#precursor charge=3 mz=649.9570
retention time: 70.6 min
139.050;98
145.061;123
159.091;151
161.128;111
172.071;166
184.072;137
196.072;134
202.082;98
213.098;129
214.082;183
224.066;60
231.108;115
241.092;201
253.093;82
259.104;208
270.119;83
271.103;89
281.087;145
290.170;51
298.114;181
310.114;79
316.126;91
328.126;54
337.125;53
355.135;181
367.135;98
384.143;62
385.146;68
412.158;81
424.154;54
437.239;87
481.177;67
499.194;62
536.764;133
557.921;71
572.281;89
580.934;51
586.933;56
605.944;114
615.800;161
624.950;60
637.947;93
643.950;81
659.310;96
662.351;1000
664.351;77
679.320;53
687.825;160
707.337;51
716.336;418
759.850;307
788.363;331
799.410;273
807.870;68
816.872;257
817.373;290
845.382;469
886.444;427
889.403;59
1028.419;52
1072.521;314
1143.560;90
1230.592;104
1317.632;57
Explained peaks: 716.336 is y12 2+, 788.363 is y14 2+, 759.850 is y13 2+, 817.373 is y15 2+ isotope, 816.872 is y15 2+, 259.104 is int(GSN), 241.092 is int(GSN-H2O), 298.114 is b4-H2O, 355.135 is b5-H2O, 184.072 is b3-H2O, 202.082 is b3, 659.310 is y11 2+, 316.126 is b4, 412.158 is b6-H2O, 643.950 is parent-H2O 3+, 807.870 is y15-H2O 2+, 499.194 is b7-H2O, 1317.632 is y11, 707.337 is y12-H2O 2+
Likeliest peptide: GGSNGGSNVGM[Oxidation]EDGERPRR
Confidence: 0.40
Next best: another sequence or form [0.60]

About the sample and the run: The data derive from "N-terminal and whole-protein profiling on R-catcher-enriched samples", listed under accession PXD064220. Species of origin: Homo sapiens. Sample details: material: cell line lysate, R-catcher-enriched proteins; treatment: R-catcher pull-down (N-terminal arginylation binder); extract: whole-protein tryptic digest, high-pH RPLC fractionated; fraction: high-pH fraction 08. The peptides come from proteins digested with trypsin. Data were collected with HCD fragmentation on Q Exactive.